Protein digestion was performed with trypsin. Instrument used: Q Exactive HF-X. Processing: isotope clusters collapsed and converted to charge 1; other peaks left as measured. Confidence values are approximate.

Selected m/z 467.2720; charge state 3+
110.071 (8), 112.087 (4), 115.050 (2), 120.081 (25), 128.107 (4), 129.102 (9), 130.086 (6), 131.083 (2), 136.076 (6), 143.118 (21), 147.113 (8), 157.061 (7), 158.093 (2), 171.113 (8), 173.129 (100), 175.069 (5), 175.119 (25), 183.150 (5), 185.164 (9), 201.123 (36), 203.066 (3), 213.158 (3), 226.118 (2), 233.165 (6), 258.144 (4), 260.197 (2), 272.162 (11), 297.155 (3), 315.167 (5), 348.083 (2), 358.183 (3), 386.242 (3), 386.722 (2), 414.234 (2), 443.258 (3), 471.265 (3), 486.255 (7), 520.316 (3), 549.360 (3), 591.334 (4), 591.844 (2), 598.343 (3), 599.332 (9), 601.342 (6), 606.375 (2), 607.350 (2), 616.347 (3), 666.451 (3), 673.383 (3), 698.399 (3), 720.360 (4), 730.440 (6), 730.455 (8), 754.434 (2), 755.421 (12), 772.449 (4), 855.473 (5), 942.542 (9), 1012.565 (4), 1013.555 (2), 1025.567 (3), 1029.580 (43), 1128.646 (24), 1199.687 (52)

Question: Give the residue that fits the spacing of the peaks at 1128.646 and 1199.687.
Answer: The separation is 71.041, consistent with alanine (A) at residue mass 71.037.

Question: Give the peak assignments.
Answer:
175.119,y1 +R
616.347,y5
772.449,y7 +GV
386.722,y7^2
942.542,y9 +GL
1029.580,y10 +S
1128.646,y11 +V
1199.687,y12 +A
201.123,b2 +SL
272.162,b3 +A
158.093,y1-NH3
598.343,y5-H2O
599.332,y5-NH3
698.399,y6-NH3
754.434,y7-H2O
755.421,y7-NH3
1012.565,y10-NH3
591.334,y12-H2O^2
591.844,y12-NH3^2
173.129,a2
143.118,internal AV-CO
171.113,internal AV
185.164,internal VI-CO
213.158,internal VI
258.144,internal AVS
315.167,internal AVSG
112.087,immonium R-NH3

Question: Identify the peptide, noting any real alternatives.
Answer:
1) SLAVSGLGVIGRDR (99%)

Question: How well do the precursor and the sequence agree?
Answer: Compared with the calculated m/z (467.2720), the error amounts to -0.1 ppm.

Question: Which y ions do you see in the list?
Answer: y1, y5, y7, y9, y10, y11 and y12.